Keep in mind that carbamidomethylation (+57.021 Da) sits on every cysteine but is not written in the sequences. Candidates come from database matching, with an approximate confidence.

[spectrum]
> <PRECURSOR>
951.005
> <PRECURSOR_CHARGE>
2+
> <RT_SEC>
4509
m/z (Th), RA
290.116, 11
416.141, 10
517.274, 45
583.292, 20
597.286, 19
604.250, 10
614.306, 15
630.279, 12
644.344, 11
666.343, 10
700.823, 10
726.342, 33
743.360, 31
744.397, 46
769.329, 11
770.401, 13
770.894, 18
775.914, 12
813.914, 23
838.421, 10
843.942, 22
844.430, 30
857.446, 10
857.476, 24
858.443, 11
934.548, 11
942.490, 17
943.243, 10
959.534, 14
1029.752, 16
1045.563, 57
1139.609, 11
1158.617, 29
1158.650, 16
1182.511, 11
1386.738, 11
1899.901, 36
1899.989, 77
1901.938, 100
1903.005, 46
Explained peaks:
- 517.274: y4
- 744.397: y6
- 857.476: y7
- 1045.563: y9
- 1158.650: y10
- 644.344: y11(2+)
- 843.942: y15(2+)
- 614.306: b6
- 743.360: b7
- 597.286: b6-NH3
- 726.342: b7-NH3
- 838.421: b8-H2O
- 1139.609: b11-H2O
- 942.490: precursor-NH3(2+)
- 416.141: internal DGNE
Ranking:
1. ITIDGNEISTLNLNDLR | fairly high, 90%
Bond coverage: 7 of 16 | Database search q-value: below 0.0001 | Neutral mass: 1899.995 Da

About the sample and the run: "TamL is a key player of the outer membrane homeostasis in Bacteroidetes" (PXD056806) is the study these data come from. Species sampled: Flavobacterium johnsoniae. Recorded for this sample: medium: CYE medium. Cleavage enzyme: trypsin. Instrument: timsTOF Pro.